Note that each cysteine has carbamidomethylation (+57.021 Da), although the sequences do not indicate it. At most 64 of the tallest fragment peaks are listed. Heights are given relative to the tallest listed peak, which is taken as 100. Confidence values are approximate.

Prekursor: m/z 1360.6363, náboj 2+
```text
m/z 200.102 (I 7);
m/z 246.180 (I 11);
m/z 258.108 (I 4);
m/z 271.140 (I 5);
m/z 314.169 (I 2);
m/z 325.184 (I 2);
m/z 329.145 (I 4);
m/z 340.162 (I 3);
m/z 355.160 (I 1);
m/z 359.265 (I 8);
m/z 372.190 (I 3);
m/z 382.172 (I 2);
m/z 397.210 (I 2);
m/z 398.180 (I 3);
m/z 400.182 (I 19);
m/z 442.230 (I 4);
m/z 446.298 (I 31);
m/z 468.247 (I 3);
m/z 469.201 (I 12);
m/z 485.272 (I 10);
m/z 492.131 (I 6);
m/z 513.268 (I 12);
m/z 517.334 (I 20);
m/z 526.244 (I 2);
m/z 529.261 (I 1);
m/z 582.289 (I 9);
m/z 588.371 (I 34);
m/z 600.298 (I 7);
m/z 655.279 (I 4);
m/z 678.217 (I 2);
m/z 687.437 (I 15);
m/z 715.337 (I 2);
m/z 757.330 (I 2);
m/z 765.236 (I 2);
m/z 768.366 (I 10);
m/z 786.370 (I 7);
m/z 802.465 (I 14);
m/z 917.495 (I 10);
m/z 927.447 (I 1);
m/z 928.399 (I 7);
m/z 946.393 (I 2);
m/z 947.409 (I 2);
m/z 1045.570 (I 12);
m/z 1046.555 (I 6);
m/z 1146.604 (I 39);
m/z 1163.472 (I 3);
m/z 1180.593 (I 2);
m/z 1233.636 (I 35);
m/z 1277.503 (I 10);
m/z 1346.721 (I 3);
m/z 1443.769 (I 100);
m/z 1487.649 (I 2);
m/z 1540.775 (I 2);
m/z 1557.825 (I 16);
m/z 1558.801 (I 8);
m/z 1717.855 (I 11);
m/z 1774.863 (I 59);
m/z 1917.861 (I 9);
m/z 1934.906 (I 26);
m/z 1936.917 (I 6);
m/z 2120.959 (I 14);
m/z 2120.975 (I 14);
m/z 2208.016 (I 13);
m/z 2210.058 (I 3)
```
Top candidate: AAGAELSWCGCNPLSTQDDVAASLVK
Est. probability: 99%
Lower-ranked matches: -
Error: -0.0 ppm | Cleavages seen: 22 of 25 | Precursor neutral mass: 2719.258 Da | Stretches of unproven order: A1-G3, V25-K26
Peak assignments: b3 = 200.102; y2 = 246.180; internal GAE = 258.108; b4 = 271.140; internal AEL = 314.169; internal NPL = 325.184; internal AGAE = 329.145; y3 = 359.265; a5 = 372.190; b5-H2O = 382.172; b5 = 400.182; y4 = 446.298; a6 = 485.272; internal CGCN = 492.131; b6 = 513.268; y5 = 517.334; b7-H2O = 582.289; y6 = 588.371; b7 = 600.298; y7 = 687.437; b8-H2O = 768.366; b8 = 786.370; y8 = 802.465; y9 = 917.495; b9-H2O = 928.399; b9 = 946.393; y10 = 1045.570; y11 = 1146.604; b11 = 1163.472; y12 = 1233.636; b12 = 1277.503; y13 = 1346.721; y14 = 1443.769; b14 = 1487.649; y15-NH3 = 1540.775; y15 = 1557.825; y16 = 1717.855; y17 = 1774.863; y18-NH3 = 1917.861; y18 = 1934.906; y19 = 2120.975; y20 = 2208.016

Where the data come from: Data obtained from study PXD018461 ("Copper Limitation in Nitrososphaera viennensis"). The origin of the sample is Nitrososphaera viennensis EN76. Sample details: strain: EN76; material: cells; treatment: copper limitation (TETA chelator); time: 13 days; extract: TRIzol protein extract. Proteins were cut into peptides with trypsin. Measured on Q Exactive Plus. Fragments with a clear isotope pattern were recalculated as singly charged ions.